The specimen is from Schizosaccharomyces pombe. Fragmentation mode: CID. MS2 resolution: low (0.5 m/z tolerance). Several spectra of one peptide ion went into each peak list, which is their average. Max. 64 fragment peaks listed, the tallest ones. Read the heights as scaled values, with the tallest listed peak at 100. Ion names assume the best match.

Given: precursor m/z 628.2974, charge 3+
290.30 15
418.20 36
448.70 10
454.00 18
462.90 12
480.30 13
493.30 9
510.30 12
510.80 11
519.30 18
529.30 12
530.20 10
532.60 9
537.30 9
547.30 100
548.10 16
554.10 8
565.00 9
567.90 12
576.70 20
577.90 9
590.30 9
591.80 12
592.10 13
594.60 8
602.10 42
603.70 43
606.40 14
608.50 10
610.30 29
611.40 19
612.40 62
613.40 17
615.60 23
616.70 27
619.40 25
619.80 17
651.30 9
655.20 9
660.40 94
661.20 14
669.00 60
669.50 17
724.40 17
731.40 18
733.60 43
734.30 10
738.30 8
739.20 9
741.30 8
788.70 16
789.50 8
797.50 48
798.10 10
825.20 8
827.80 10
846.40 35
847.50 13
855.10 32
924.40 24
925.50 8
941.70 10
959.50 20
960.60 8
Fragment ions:
290.30  y2 +DR
418.20  y3 +Q
547.30  y4 +E
660.40  y5 +L
731.40  y6 +A
846.40  y7 +D
959.50  y8 +L
480.30  y8++
738.30  b6
825.20  b7 +S
924.40  b8 +V
462.90  b8++
519.30  b9++ +L
576.70  b10++ +D
612.40  b11++ +A
669.00  b12++ +L
733.60  b13++ +E
797.50  b14++ +Q
855.10  b15++ +D
529.30  y4-H2O
567.90  b10-H2O++
847.50  y7 M+1
925.50  b8 M+1
960.60  y8 M+1
ID: EHDEINSVLDALEQDR
P(correct): 99%
Monoisotopic mass: 1881.8704 Da
Share of listed intensity explained: 55%
Backbone bonds with an ion: 10 of 15
Protein: Structural maintenance of chromosomes protein 3 (psm3, O42649)
Residues whose order the peaks leave open: E1-N6